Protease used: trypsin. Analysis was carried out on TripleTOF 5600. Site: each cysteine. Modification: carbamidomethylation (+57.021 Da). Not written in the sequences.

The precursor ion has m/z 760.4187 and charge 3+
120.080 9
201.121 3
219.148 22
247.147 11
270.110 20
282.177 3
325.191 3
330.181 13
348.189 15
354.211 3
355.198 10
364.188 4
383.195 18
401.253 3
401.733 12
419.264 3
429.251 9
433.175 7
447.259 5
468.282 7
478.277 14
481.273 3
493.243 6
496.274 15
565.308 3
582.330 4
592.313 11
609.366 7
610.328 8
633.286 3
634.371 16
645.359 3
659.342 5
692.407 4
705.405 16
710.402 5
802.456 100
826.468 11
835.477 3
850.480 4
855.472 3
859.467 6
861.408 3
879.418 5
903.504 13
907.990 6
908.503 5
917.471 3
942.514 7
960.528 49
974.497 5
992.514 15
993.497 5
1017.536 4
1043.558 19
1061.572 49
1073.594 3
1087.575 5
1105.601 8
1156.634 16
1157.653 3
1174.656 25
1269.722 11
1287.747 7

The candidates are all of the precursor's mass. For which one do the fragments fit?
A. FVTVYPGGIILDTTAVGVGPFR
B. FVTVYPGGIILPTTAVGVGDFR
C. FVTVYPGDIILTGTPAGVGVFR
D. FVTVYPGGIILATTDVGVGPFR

It's C: FVTVYPGDIILTGTPAGVGVFR. Counting the matched b and y ions gives 8 for A, 5 for B, 18 for C and 5 for D.

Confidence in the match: 0.99
Peaks accounted for:
y8: 802.456
y11: 1061.572
y10: 960.528
y12: 1174.656
a2: 219.148
int. PGD: 270.110
y11-18: 1043.558
int. PGDI: 383.195
y7: 705.405
y6: 634.371
y12-18: 1156.634
b9: 992.514
b3: 348.189
int. PGDII: 496.274
y4: 478.277
b3-18: 330.181
y9: 903.504
y8^2: 401.733
b5-18: 592.313
y17-18^2: 826.468
y13-18: 1269.722
b2: 247.147
immonium F: 120.080
b4-18: 429.251
b5: 610.328
b10: 1105.601
y10-18: 942.514
y13: 1287.747
int. YPGD: 433.175
y18-18^2: 907.990
b8: 879.418
b4: 447.259
b10-18: 1087.575
b9-18: 974.497
y18-17^2: 908.503
y14-17^2: 692.407
a5: 582.330
int. TVY: 364.188
y12-17: 1157.653
a4: 419.264
y17^2: 835.477
b8-18: 861.408